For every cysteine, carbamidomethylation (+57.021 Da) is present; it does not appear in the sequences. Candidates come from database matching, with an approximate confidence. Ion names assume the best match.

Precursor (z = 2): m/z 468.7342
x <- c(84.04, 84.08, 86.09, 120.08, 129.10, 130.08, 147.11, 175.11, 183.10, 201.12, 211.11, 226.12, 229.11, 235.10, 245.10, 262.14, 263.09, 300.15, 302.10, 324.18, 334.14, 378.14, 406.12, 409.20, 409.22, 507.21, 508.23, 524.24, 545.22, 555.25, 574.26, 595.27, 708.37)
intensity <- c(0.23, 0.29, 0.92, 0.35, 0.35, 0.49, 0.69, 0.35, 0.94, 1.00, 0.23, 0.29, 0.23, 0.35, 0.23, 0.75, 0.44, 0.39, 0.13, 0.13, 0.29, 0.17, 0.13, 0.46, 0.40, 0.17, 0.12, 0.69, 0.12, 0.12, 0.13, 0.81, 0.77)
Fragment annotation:
m/z 262.14: y2
m/z 409.20: y3
m/z 524.24: y4
m/z 595.27: y5
m/z 708.37: y6
m/z 229.11: b2
m/z 507.21: y4-NH3
m/z 211.11: b2-H2O
m/z 84.04: E-H2O immonium
Proposed sequence: EVIADFDK, 0.99
Modified residues: none | Calculated monoisotopic mass: 935.4600 Da | Explained intensity: 33% | Bond coverage: 5 of 7 | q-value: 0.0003 | From protein: Probable siderophore-binding lipoprotein YfiY (yfiY, O31567) | Measured neutral mass: 935.454 Da

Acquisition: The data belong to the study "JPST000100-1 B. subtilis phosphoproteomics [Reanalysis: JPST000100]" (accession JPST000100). Material from Bacillus subtilis was analysed. Sample details: extract: phosphopeptide enrichment. For digestion, trypsin was used. Instrument | TripleTOF 5600.